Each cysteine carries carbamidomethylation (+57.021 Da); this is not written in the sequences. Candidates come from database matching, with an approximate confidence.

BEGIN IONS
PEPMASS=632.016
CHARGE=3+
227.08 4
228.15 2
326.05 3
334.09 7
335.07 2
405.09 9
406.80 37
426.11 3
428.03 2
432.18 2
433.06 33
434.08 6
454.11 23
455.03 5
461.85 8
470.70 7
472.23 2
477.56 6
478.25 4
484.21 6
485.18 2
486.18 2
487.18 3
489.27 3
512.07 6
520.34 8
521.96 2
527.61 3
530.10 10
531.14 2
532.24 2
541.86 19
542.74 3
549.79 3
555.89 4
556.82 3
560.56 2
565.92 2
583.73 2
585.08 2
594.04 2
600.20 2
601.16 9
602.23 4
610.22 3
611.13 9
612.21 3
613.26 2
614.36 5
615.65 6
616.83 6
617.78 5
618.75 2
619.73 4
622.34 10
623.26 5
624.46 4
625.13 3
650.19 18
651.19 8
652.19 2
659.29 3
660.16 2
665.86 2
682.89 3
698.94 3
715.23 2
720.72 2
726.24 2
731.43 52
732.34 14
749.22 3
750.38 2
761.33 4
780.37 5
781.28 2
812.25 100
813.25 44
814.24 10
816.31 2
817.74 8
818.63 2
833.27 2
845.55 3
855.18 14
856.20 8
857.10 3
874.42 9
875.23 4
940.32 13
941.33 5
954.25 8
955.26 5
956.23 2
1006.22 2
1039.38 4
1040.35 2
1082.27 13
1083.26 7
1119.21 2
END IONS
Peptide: FGEVPVPEVQPDQVLIK (firm)
Modified residues: none | Elemental formula: C88H140N20O26 | Monoisotopic mass: 1893.0248 Da | Bond coverage: 8 of 16 | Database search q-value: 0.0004 | Protein match: Enoyl reductase (ER) domain-containing protein (KP509_05G034600, A0A8T2UMV8) | Observed mass: 1893.026 Da | Residues the ladder does not order: F1-V4, V6-E8, D12-L15
Identified fragments: 715.23 -> y6 | 812.25 -> y7 | 406.80 -> y7++ | 940.32 -> y8 | 470.70 -> y8++ | 1039.38 -> y9 | 731.43 -> y13++ | 433.06 -> b4 | 530.10 -> b5 | 855.18 -> b8 | 428.03 -> b8++ | 954.25 -> b9 | 477.56 -> b9++ | 1082.27 -> b10 | 541.86 -> b10++ | 817.74 -> b15++ | 874.42 -> b16++ | 454.11 -> y4-H2O | 512.07 -> b5-H2O | 611.13 -> b6-H2O | 405.09 -> a4 | 601.16 -> a6 | 434.08 -> b4 M+1 | 455.03 -> y4-H2O M+1 | 531.14 -> b5 M+1 | 612.21 -> b6-H2O M+1 | 813.25 -> y7 M+1 | 856.20 -> b8 M+1 | 941.33 -> y8 M+1 | 955.26 -> b9 M+1 | 1040.35 -> y9 M+1 | 1083.26 -> b10 M+1

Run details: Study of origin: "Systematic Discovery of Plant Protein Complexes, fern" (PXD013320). The specimen is from Ceratopteris richardii. Conditions of this sample: run type: fraction series; material: frond extract; extract: native extract, size exclusion chromatography. Protein cleavage by trypsin. Spectrometer: Orbitrap Fusion. Fragment m/z values are accurate only to about 0.5.